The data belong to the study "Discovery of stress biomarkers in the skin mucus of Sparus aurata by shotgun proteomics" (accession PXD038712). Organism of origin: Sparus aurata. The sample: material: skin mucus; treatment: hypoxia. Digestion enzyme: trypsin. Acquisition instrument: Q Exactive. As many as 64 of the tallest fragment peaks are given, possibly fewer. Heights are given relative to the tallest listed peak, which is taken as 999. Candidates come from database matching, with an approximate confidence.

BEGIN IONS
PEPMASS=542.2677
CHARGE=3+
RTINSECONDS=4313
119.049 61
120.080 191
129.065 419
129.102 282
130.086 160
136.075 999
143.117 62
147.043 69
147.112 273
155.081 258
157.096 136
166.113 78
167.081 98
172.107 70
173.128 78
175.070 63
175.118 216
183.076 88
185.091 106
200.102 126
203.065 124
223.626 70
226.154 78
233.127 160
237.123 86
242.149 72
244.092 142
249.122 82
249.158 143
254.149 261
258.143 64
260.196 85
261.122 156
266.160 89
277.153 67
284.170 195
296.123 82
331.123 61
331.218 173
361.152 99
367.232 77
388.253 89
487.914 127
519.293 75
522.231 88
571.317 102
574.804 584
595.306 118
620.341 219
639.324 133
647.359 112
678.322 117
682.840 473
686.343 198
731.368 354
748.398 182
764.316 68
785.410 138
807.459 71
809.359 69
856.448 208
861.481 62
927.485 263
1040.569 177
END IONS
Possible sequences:
#1 YPSEPYITLDDRR [probable]
Modifications: none; Precursor mass error: -4.9 ppm; Intensity explained: 34%; Backbone bonds with an ion: 7 of 12; From protein: 5',3'-nucleotidase, mitochondrial (NT5M, A0A671YBN6); Location: 64-76; Observed mass: 1623.781 Da; Order not fixed by the main ion series: P5-D10
Fragment ions:
m/z 136.075: Imm-Y
m/z 166.113: y2(2+)
m/z 175.118: y1
m/z 223.626: y3(2+)
m/z 233.127: a2
m/z 261.122: b2
m/z 331.218: y2
m/z 487.914: y12(3+)
m/z 574.804: y9(2+)
m/z 639.324: y10(2+)
m/z 682.840: y11(2+)
m/z 731.368: y12(2+)
Likely co-fragmented peptide: AQGSYQELQTMQIK, charge 3, m/z 542.27; its peaks: y1 147.112, b2 200.102, y2 260.196, y3 388.253, y4 519.293, y5 620.341, y6 748.398, b7 764.316, y7 861.481